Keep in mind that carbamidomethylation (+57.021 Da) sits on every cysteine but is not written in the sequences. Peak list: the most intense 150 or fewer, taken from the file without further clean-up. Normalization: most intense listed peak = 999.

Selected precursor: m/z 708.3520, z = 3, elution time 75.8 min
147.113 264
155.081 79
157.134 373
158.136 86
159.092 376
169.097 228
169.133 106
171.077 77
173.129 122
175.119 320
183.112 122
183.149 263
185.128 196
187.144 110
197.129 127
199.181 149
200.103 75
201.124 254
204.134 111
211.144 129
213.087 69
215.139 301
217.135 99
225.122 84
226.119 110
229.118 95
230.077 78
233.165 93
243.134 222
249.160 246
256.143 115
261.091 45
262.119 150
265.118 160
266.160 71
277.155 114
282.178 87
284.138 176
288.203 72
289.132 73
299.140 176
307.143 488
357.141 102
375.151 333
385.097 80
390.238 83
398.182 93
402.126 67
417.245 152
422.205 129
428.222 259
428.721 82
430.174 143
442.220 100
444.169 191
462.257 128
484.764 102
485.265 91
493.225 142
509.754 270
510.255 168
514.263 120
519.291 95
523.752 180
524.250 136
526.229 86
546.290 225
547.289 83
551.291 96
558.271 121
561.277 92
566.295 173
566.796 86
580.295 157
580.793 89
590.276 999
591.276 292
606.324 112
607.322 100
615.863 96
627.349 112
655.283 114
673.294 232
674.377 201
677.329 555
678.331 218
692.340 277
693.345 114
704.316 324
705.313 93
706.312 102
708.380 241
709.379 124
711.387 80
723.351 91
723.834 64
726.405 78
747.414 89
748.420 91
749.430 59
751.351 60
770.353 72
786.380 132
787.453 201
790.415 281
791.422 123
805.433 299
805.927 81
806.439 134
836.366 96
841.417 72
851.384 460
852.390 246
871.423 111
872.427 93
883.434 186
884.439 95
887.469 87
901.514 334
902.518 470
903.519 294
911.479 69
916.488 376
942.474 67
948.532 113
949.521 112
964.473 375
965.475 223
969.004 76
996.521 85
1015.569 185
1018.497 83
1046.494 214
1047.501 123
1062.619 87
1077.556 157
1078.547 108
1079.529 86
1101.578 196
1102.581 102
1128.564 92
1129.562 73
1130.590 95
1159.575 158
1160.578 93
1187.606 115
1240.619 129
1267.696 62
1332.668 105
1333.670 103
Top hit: YEHKDPIYILFNPWCK (prob. 99%)
PTMs: only the fixed ones
Calculated monoisotopic mass: 2122.0346 Da
Precursor error: -0.2 ppm
Explained intensity: 31%
Bond coverage: 13 of 15
Protein match: Transglutaminase-like domain-containing protein (DPMN_169876, A0A9D4DXB5)
Neutral mass: 2122.034 Da
Stretches of unproven order: Y1-H3
Assignments: 147.113: y1 | 307.143: y2 | 493.225: y3 | 590.276: y4 | 704.316: y5 | 851.384: y6 | 964.473: y7 | 1077.556: y8 | 1240.619: y9 | 430.174: b3 | 558.271: b4 | 673.294: b5 | 770.353: b6 | 883.434: b7 | 442.220: b7²⁺ | 1046.494: b8 | 523.752: b8²⁺ | 1159.575: b9 | 580.295: b9²⁺ | 289.132: y2-H2O | 655.283: b5-H2O | 265.118: a2 | 1018.497: a8 | 390.238: int(IYI) | 398.182: int(NPW) | 444.169: int(PWC) | 159.092: imm(W) | 524.250: b8²⁺ iso1 | 580.793: b9²⁺ iso1 | 591.276: y4 iso1 | 852.390: y6 iso1 | 884.439: b7 iso1 | 965.475: y7 iso1 | 1047.501: b8 iso1 | 1160.578: b9 iso1
Probably co-isolated: DNGDVEIIEAWR (2+, m/z 708.84): 175.119: y1 | 230.077: b2 | 402.126: b4 | 561.277: y4 | 916.488: y7 | 1130.590: y9 | 1187.606: y10

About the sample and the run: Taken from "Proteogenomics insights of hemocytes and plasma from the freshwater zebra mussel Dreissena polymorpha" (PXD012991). Derived from Dreissena polymorpha. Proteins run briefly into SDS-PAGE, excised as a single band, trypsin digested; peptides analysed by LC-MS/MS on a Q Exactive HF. The digest was prepared with trypsin.